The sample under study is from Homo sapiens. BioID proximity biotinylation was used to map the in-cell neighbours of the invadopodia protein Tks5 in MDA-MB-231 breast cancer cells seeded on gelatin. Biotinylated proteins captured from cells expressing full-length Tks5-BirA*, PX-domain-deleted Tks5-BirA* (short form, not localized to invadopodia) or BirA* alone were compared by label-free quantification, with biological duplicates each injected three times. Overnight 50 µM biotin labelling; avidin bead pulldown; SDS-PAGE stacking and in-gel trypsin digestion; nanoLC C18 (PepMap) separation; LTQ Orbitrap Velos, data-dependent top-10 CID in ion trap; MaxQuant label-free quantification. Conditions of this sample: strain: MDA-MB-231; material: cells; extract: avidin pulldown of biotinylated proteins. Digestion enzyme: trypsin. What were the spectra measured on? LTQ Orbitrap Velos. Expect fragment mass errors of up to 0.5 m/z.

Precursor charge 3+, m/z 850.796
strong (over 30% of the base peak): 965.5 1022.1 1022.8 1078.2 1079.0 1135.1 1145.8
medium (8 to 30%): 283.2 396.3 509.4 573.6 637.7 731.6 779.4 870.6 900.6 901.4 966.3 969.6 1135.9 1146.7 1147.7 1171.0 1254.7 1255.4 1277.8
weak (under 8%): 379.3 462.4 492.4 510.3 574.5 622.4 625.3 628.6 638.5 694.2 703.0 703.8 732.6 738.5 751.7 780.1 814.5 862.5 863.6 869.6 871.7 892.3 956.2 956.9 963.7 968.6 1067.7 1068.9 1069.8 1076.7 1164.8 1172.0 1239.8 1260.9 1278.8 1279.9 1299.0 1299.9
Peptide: [Delta:H(2)C(2)]-QGALLLEQDGIIKPWMGGEISLR
Conf.: fairly confident, 85%
Runners-up: none found
Modified residues: an acetaldehyde adduct on the N-terminus | Share of listed intensity explained: 32% | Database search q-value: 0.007 | Source protein: Bifunctional ligase/repressor BirA (birA, P06709) | Species: Escherichia coli | Observed mass: 2549.366 Da | Order not shown by the fragments: Q1-A3, Q8-D9, G10-I11, P14-M16, G17-R23
Fragment matches: 731.6 -> y7 | 1145.8 -> y10 | 573.6 -> y10 2+ | 637.7 -> y11 2+ | 694.2 -> y12 2+ | 779.4 -> y14 2+ | 900.6 -> y16 2+ | 965.5 -> y17 2+ | 1078.2 -> y19 2+ | 283.2 -> b3 | 396.3 -> b4 | 509.4 -> b5 | 622.4 -> b6 | 1164.8 -> b11 | 1277.8 -> b12 | 379.3 -> b4-NH3 | 492.4 -> b5-NH3 | 510.3 -> b5 isotope | 732.6 -> y7 isotope | 1278.8 -> b12 isotope